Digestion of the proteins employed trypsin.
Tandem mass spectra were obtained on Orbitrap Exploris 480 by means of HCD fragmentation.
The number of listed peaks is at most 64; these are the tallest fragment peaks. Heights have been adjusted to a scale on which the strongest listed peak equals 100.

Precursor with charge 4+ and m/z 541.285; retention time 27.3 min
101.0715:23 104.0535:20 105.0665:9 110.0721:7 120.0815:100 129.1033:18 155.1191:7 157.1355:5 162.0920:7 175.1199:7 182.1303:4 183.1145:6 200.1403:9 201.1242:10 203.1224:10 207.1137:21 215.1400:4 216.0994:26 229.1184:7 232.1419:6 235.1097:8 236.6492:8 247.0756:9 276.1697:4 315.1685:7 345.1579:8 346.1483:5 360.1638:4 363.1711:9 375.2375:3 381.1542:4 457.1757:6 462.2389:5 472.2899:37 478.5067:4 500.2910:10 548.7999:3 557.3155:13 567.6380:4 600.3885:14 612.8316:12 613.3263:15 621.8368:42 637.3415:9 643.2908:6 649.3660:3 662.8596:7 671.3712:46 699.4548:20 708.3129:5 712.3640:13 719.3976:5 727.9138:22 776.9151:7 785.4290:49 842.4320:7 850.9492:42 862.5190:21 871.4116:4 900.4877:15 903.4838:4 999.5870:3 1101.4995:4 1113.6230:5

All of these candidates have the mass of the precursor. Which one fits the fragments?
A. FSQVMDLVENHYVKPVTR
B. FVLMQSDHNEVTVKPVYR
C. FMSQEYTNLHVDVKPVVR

A

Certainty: 99%
Matched peaks:
immonium Q: 101.0715
immonium M: 104.0535
immonium H: 110.0721
immonium F: 120.0815
y1: 175.1199
internal VT-H2O: 183.1145
internal VT: 201.1242
a2: 207.1137
internal SQ: 216.0994
internal DL: 229.1184
b2: 235.1097
y4^2: 236.6492
internal MD: 247.0756
y2: 276.1697
internal SQV: 315.1685
b3-H2O: 345.1579
internal VMD: 346.1483
internal MDL: 360.1638
b3: 363.1711
y3: 375.2375
internal ENH: 381.1542
b4: 462.2389
y4: 472.2899
y8^2: 500.2910
y9-NH3^2: 548.7999
y9^2: 557.3155
y14^3: 567.6380
y5: 600.3885
y10-H2O^2: 612.8316
y10-NH3^2: 613.3263
y10^2: 621.8368
y11-NH3^2: 662.8596
y11^2: 671.3712
y6: 699.4548
b6: 708.3129
y12-NH3^2: 719.3976
y12^2: 727.9138
y13-NH3^2: 776.9151
y13^2: 785.4290
y14-NH3^2: 842.4320
y14^2: 850.9492
y7: 862.5190
y15^2: 900.4877
y8: 999.5870
y9: 1113.6230